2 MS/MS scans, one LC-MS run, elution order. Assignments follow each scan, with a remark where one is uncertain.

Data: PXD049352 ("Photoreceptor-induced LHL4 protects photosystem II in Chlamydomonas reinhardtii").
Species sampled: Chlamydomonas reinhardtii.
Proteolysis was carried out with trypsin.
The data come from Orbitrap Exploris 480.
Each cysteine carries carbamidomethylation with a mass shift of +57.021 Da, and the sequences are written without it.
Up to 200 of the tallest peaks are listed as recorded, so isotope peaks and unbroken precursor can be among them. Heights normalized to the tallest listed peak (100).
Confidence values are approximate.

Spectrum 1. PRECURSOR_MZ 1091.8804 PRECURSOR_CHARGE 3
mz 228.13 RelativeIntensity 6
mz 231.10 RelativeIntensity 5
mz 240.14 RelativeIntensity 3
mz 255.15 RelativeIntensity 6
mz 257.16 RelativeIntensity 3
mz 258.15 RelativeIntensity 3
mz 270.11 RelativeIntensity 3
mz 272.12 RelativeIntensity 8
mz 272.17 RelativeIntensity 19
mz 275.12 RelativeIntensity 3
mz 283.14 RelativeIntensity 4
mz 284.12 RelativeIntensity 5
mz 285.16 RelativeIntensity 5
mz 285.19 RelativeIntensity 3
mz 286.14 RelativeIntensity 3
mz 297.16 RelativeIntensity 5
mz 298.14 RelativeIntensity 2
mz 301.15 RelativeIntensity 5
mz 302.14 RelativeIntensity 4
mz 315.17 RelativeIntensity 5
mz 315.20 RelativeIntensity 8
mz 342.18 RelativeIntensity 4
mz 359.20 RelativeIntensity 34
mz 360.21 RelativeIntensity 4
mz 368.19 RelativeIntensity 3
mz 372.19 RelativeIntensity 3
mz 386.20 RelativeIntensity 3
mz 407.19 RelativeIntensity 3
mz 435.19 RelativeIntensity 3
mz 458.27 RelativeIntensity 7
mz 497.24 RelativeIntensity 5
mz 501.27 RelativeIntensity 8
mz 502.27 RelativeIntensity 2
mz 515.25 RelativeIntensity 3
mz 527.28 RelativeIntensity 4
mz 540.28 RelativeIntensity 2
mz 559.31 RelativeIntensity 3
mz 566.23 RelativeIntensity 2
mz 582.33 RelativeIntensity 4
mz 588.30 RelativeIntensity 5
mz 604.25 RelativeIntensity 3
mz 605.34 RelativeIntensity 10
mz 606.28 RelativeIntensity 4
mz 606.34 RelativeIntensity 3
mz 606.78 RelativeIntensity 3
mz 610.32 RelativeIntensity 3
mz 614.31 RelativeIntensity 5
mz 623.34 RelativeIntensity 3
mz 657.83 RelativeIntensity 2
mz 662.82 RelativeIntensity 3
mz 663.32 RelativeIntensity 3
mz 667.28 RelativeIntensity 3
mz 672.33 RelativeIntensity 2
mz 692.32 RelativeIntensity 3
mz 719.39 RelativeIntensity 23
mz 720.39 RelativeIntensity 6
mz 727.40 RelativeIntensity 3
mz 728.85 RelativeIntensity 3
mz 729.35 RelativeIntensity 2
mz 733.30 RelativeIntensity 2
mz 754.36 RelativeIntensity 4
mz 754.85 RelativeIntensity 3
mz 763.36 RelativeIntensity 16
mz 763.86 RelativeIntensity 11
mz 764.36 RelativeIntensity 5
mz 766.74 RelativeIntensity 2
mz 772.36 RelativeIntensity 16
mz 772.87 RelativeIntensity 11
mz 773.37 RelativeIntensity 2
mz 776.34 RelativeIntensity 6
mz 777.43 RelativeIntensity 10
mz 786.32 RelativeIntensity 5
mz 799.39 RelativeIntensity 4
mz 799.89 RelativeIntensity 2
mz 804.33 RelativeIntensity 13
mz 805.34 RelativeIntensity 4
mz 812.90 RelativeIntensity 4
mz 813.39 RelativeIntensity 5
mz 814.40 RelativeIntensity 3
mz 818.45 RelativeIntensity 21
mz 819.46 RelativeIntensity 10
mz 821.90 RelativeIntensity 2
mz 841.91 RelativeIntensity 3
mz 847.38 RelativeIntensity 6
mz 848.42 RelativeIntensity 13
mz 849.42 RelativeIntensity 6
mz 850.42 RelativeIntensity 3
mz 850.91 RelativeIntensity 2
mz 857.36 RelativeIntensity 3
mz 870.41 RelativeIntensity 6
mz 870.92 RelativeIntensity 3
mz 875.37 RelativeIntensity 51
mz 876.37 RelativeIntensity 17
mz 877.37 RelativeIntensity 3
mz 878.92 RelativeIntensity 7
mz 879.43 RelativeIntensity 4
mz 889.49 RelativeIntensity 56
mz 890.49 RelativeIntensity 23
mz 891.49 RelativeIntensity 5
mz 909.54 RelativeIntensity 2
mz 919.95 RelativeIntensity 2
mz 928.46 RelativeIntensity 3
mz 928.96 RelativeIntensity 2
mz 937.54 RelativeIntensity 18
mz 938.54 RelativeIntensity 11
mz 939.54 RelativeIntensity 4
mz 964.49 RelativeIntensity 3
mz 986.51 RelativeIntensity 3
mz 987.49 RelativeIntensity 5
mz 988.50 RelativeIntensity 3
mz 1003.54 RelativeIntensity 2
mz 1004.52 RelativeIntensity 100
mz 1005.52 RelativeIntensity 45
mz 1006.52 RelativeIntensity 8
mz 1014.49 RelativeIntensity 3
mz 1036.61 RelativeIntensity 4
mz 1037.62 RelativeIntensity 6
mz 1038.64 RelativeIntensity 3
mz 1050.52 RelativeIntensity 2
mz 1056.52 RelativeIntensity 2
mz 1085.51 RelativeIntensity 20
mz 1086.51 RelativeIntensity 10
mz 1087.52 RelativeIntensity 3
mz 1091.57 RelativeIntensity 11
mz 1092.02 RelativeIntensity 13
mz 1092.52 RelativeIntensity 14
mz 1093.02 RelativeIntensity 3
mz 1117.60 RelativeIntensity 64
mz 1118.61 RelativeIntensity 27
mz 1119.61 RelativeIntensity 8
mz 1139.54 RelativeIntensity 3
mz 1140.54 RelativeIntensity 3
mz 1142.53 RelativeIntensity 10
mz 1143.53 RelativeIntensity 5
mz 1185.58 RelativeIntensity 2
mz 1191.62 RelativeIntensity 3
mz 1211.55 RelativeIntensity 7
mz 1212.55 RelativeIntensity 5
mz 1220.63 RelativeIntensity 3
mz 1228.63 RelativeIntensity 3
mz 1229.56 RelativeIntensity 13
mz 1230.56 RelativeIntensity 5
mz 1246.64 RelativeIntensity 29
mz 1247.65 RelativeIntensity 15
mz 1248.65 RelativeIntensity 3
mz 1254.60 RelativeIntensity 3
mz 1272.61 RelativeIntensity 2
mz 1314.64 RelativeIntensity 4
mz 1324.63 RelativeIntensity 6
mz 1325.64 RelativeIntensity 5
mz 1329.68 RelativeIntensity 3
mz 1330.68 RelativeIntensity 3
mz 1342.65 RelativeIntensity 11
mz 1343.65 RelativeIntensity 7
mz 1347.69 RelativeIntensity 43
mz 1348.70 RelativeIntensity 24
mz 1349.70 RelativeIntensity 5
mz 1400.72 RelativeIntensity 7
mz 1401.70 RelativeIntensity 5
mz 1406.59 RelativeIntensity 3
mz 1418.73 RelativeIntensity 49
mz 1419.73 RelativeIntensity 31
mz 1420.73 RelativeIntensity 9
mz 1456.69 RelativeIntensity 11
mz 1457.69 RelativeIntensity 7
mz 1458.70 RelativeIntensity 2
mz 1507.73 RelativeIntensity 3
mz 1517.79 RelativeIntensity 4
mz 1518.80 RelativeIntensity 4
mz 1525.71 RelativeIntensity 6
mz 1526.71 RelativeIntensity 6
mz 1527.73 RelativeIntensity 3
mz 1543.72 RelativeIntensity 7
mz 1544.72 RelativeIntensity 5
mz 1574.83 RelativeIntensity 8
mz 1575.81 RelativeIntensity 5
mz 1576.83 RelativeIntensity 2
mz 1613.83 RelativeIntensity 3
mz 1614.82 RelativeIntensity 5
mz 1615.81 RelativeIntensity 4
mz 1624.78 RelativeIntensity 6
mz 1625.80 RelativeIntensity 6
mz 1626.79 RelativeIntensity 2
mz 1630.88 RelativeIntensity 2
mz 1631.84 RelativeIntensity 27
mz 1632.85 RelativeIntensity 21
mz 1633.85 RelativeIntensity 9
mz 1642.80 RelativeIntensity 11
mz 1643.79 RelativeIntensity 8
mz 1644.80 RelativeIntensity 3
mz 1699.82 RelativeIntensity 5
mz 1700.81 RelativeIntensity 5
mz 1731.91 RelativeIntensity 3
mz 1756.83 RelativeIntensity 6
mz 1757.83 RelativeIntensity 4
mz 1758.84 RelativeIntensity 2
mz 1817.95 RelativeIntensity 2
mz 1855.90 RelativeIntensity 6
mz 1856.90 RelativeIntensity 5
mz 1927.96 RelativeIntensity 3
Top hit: AAEYMTHAPLGSLNSVGGVATEIN(deam)AVNFVSPR (confidence 99%)
Monoisotopic mass: 3272.6136 Da | Intensity explained: 83% | Measured neutral mass: 3272.619 Da
Fragment assignments: y9+ at 1004.52; y10+ at 1117.60; y8+ at 889.49; b8+ at 875.37; y13+ at 1418.73; y9+ iso1 at 1005.52; y12+ at 1347.69; y3+ at 359.20; y13+ iso1 at 1419.73; y11+ at 1246.64; y16+ at 1631.84; y10+ iso1 at 1118.61; y12+ iso1 at 1348.70; y8+ iso1 at 890.49; y6+ at 719.39; y16+ iso1 at 1632.85; y7+ at 818.45; b10+ at 1085.51; y2+ at 272.17; b8+ iso1 at 876.37; b15-H2O++ at 763.36; b15++ at 772.36; y11+ iso1 at 1247.65; b12+ at 1229.56; b7+ at 804.33; b15-H2O++ iso1 at 763.86; b14+ at 1456.69; b13+ at 1342.65; b15++ iso1 at 772.87; b16+ at 1642.80; b11+ at 1142.53; y7+ iso1 at 819.46; b10+ iso1 at 1086.51; y5+ at 605.34; y13+ iso2 at 1420.73; y16+ iso2 at 1633.85; b3+ at 272.12; y15+ at 1574.83; y9+ iso2 at 1006.52; y10+ iso2 at 1119.61; b16+ iso1 at 1643.79; b15+ at 1543.72; b14+ iso1 at 1457.69; b12-H2O+ at 1211.55; b18++ at 878.92; y4+ at 458.27; b13+ iso1 at 1343.65; y13-H2O+ at 1400.72; b16-H2O+ at 1624.78; b16-H2O+ iso1 at 1625.80; b19+ at 1855.90; b18-NH3++ at 870.41; b13-H2O+ at 1324.63; y6+ iso1 at 720.39; b15-NH3+ at 1526.71; a7+ at 776.34; y2-NH3+ at 255.15; b18+ at 1756.83; b15-H2O+ at 1525.71; internal-LN at 228.13; a8+ at 847.38; b12+ iso1 at 1230.56; b19+ iso1 at 1856.90; b16-NH3++ at 813.39; y16-NH3+ at 1614.82; internal-AVN at 285.16; y9-NH3+ at 987.49; internal-SLN-H2O at 297.16; y8+ iso2 at 891.49; internal-ATE-H2O at 284.12; b11+ iso1 at 1143.53; y12+ iso2 at 1349.70; y13-NH3+ at 1401.70; internal-SLN at 315.17; b15+ iso1 at 1544.72; b15-H2O++ iso2 at 764.36; b12-H2O+ iso1 at 1212.55; internal-TE at 231.10; b7-H2O+ at 786.32; b17+ at 1699.82; b17+ iso1 at 1700.81; internal-NSV at 301.15; b13-H2O+ iso1 at 1325.64; y14+ at 1517.79; y3+ iso1 at 360.21; b7+ iso1 at 805.34; internal-ATE at 302.14; internal-PLGSLN at 582.33; b12-H2O++ at 606.28; y3-NH3+ at 342.18; b16-H2O++ at 812.90; internal-NSV-H2O at 283.14; y14+ iso1 at 1518.80; b18++ iso1 at 879.43; b18+ iso1 at 1757.83; b14++ at 728.85; y11-H2O+ at 1228.63; y16-H2O+ at 1613.83; internal-LGS-H2O at 240.14; b8+ iso2 at 877.37; internal-LGS at 258.15; b12-H2O++ iso1 at 606.78; b6+ at 667.28; y11+ iso2 at 1248.65; y9-H2O+ at 986.51; internal-GSLN at 372.19; b13-H2O++ iso1 at 663.32; b16+ iso2 at 1644.80; b13-H2O++ at 662.82; b19++ at 928.46; y12-H2O+ at 1329.68; y24-NH3++ at 1191.62; y12-H2O+ iso1 at 1330.68; internal-N(deam)AV at 286.14; b21++ at 1014.49; b4+ at 435.19; b10+ iso2 at 1087.52; b18-NH3++ iso1 at 870.92; y10++ at 559.31; y9-NH3+ iso1 at 988.50; b8-H2O+ at 857.36; a4+ at 407.19; y5+ iso1 at 606.34; b14+ iso2 at 1458.70; b19-NH3++ at 919.95; b19++ iso1 at 928.96; b16-H2O+ iso2 at 1626.79; b16++ at 821.90; b15++ iso2 at 773.37; b14++ iso1 at 729.35; b18+ iso2 at 1758.84; b5+ at 566.23; y18+ at 1817.95

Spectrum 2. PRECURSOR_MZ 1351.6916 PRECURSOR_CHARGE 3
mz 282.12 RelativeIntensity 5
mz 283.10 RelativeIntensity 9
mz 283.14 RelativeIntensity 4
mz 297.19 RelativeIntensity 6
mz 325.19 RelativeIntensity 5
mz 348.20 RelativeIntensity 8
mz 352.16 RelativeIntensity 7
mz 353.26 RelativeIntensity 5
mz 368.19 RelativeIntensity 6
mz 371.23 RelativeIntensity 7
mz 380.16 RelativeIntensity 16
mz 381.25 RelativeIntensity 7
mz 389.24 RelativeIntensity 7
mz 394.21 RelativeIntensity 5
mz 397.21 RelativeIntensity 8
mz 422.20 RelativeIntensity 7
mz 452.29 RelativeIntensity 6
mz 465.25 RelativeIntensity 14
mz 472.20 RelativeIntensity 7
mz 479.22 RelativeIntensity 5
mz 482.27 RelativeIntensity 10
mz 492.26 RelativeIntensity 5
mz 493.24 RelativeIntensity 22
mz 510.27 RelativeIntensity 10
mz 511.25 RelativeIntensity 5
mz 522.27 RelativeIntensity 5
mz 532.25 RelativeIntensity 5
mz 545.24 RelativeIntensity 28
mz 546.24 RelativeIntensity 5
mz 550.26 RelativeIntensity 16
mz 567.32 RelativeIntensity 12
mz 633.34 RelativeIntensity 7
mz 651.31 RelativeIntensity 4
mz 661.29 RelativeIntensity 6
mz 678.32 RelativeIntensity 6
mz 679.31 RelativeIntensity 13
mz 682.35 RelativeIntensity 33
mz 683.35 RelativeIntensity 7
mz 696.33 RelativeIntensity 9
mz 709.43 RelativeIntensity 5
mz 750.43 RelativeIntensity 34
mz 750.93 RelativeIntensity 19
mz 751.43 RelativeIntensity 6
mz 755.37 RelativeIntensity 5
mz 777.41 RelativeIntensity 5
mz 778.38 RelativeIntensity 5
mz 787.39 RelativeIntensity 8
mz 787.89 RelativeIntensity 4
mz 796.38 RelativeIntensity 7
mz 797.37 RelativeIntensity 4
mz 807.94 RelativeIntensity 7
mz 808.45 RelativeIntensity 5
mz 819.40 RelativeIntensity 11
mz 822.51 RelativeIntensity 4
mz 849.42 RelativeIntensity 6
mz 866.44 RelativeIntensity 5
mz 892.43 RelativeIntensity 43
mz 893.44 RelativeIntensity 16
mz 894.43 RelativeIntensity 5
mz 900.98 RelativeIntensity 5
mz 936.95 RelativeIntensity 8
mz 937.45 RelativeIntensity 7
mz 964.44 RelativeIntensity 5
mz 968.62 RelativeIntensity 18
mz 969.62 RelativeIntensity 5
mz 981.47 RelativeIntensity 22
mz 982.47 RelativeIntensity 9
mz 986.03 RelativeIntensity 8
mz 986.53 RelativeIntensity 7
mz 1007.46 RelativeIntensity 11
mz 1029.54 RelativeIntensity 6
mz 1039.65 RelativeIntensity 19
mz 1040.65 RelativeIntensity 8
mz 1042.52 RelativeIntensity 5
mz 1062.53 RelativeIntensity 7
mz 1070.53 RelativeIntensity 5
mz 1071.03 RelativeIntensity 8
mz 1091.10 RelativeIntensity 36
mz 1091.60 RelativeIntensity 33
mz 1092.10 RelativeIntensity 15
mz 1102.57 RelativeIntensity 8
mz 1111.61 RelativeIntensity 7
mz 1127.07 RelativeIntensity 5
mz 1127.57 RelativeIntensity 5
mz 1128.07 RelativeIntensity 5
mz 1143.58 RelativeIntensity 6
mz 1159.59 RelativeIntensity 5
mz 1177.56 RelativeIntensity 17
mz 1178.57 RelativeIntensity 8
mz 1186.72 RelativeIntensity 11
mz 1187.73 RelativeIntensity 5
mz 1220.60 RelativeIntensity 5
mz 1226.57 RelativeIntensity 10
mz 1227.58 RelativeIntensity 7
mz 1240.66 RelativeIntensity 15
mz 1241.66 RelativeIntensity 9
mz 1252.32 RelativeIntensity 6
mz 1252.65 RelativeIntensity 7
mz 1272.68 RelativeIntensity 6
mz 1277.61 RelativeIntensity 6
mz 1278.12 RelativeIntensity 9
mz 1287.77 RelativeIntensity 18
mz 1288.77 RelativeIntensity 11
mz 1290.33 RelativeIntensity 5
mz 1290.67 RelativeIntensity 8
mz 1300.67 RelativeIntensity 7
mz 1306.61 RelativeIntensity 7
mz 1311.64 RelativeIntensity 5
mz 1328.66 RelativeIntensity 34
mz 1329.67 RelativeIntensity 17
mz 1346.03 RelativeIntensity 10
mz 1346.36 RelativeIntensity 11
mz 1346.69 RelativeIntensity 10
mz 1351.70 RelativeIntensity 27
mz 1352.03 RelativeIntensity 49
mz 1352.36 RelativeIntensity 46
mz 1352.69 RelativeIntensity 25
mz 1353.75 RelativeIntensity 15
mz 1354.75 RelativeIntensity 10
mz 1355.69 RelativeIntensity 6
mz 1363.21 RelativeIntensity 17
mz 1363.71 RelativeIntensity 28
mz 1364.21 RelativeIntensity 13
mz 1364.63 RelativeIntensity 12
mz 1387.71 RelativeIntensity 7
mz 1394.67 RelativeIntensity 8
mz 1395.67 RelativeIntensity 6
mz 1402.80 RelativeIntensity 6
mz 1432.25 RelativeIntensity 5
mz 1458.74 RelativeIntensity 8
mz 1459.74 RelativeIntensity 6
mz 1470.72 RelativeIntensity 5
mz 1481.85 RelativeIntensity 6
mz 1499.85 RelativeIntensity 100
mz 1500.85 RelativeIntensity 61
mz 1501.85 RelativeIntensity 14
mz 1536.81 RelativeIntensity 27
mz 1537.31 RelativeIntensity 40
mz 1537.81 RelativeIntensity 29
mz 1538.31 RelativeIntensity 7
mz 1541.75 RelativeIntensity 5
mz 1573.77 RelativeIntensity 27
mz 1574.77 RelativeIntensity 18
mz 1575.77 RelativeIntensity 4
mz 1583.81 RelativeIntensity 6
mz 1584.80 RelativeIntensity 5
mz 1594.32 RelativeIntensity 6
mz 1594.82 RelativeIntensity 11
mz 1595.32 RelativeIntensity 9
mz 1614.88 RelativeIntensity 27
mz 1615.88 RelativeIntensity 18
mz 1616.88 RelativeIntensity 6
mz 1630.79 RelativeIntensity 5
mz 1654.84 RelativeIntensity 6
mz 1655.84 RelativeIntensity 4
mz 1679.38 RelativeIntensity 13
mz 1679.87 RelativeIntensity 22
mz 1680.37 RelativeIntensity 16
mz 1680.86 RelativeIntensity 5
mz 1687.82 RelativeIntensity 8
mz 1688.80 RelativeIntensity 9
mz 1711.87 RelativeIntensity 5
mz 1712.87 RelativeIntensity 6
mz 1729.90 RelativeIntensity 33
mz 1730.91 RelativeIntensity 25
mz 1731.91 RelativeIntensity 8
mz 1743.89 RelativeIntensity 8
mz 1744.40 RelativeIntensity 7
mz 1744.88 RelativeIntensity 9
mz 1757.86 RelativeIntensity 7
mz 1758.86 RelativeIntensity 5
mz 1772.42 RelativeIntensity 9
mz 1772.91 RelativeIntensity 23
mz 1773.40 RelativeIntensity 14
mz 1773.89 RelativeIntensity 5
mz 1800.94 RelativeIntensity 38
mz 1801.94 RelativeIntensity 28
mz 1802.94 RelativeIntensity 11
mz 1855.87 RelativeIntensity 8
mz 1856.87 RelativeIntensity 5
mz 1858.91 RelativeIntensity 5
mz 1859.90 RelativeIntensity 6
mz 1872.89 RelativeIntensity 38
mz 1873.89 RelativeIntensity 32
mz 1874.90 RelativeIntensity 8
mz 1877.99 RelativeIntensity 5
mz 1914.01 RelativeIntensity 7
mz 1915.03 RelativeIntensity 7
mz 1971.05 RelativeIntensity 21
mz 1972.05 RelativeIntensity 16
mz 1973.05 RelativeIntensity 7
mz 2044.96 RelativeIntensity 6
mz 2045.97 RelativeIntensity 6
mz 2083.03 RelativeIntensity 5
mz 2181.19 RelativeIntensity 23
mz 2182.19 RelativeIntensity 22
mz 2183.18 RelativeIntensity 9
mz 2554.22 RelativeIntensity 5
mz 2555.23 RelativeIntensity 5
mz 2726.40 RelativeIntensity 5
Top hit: ANGGPLGEGLDPLHPGGAFDPLGLADDPDTFAE(-h2o)LKVKEIK (confidence 70%); ANGGPLGEGLDPLHPGGAFDPLGLADDPDTFAELKVKE(-h2o)IK (confidence 15%)
The doubt is over which residue is modified.
Measured neutral mass: 4052.053 Da
Fragment assignments, taking the likeliest candidate: y13+ at 1499.85; y13+ iso1 at 1500.85; y29++ iso1 at 1537.31; b20+ at 1872.89; y16+ at 1800.94; y20++ at 1091.10; y13++ at 750.43; b14+ at 1328.66; y15+ at 1729.90; y20++ iso1 at 1091.60; b20+ iso1 at 1873.89; y29++ iso2 at 1537.81; y16+ iso1 at 1801.94; internal-PGGAFD at 545.24; y26++ iso1 at 1363.71; y29++ at 1536.81; y14+ at 1614.88; y15+ iso1 at 1730.91; y20+ at 2181.19; y34++ iso1 at 1772.91; y32++ iso1 at 1679.87; b6-NH3+ at 493.24; y20+ iso1 at 2182.19; b11+ at 981.47; y18+ at 1971.05; y9+ at 1039.65; y13++ iso1 at 750.93; y11+ at 1287.77; y8+ at 968.62; y14+ iso1 at 1615.88; b14+ iso1 at 1329.67; y26++ at 1363.21; b7-NH3+ at 550.26; b5-NH3+ at 380.16; y32++ iso2 at 1680.37; y18+ iso1 at 1972.05; y20++ iso2 at 1092.10; y13+ iso2 at 1501.85; y34++ iso2 at 1773.40; b8-NH3+ at 679.31; y26++ iso2 at 1364.21; y32++ at 1679.38; precursor-NH3+++ iso1 at 1346.36; y10+ at 1186.72; y30++ iso1 at 1594.82; y16+ iso2 at 1802.94; y11+ iso1 at 1288.77; b6+ at 510.27; precursor-NH3+++ iso2 at 1346.69; a6+ at 482.27; precursor-NH3+++ at 1346.03; b4-NH3+ at 283.10; b27++ iso1 at 1278.12; y33++ iso2 at 1744.88; y34++ at 1772.42; b8+ at 696.33; y30++ iso2 at 1595.32; y20+ iso2 at 2183.18; b11+ iso1 at 982.47; b20++ at 936.95; b20+ iso2 at 1874.90; y33++ at 1743.89; internal-PLGE at 397.21; internal-PLH at 348.20; b20-NH3+ at 1855.87; y9+ iso1 at 1040.65; y15+ iso2 at 1731.91; b23++ iso1 at 1071.03; y18++ at 986.03; y18++ iso1 at 986.53; y33++ iso1 at 1744.40; internal-PLGL at 381.25; y17+ iso1 at 1915.03; y3+ at 389.24; a14+ at 1300.67; y18+ iso2 at 1973.05; y17+ at 1914.01; y14++ at 807.94; b20++ iso1 at 937.45; y29++ iso3 at 1538.31; b19+ at 1757.86; y3-H2O+ at 371.23; y12+ at 1402.80; y30++ at 1594.32; b27++ at 1277.61; y13-H2O+ at 1481.85; b10-NH3+ at 849.42; internal-E(-h2o)LKV at 452.29; b8-H2O+ at 678.32; y13++ iso2 at 751.43; y14+ iso2 at 1616.88; y8+ iso1 at 969.62; b10+ at 866.44; internal-PGGAFD iso1 at 546.24; b24++ iso2 at 1128.07; b23++ at 1070.53; y14++ iso1 at 808.45; b14-NH3+ at 1311.64; b24++ iso1 at 1127.57; y34++ iso3 at 1773.89; y16++ at 900.98; b24++ at 1127.07; b22+ at 2083.03; internal-GGPL at 325.19; b20-NH3+ iso1 at 1856.87; b6-H2O+ at 492.26; b19+ iso1 at 1758.86; b27+ iso1 at 2555.23; b11-NH3+ at 964.44; y10+ iso1 at 1187.73; b4-H2O+ at 282.12; y32++ iso3 at 1680.86; b27+ at 2554.22; internal-PGGA at 283.14